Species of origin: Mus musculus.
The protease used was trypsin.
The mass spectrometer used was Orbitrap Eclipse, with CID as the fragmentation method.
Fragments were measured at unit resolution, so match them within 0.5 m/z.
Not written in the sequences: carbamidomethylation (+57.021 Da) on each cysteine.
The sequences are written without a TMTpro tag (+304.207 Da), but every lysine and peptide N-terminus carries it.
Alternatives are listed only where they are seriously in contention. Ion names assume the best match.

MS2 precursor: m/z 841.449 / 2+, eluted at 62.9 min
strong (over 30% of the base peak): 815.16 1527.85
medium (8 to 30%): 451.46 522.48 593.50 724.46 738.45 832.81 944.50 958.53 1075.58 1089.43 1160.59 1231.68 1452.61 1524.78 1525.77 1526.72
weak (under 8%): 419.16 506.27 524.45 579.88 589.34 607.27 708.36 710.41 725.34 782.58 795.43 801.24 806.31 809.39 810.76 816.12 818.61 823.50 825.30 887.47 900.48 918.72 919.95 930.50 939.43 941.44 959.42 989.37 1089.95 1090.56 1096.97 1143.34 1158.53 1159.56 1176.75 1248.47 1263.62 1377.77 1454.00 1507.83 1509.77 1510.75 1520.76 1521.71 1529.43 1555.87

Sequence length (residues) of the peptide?
10 amino acid residues.

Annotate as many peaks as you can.
451.46  y1 +K
522.48  y2 +A
593.50  y3 +A
724.46  y4 +M
887.47  y5 +Y
944.50  y6 +G
1075.58  y7 +M
1176.75  y8 +T
1263.62  y9 +S
419.16  b1 +N
506.27  b2 +S
607.27  b3 +T
738.45  b4 +M
795.43  b5 +G
958.53  b6 +Y
1089.43  b7 +M
1160.59  b8 +A
1231.68  b9 +A
589.34  b3-H2O
930.50  a6
832.81  precursor-H2O++
725.34  y4 isotope
959.42  b6 isotope

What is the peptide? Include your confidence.
NSTMGYMAAK
P(correct): 99%

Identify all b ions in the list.
b1, b2, b3, b4, b5, b6, b7, b8 and b9.

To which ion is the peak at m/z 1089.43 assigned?
For m/z 1089.43, the assignment is b7: the first 7 residues (NSTMGYM), charge 1+.

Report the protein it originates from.
Heat shock protein HSP 90-alpha (Hsp90aa1, P07901), residues 623 to 632.

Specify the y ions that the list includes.
y1, y2, y3, y4, y5, y6, y7, y8 and y9.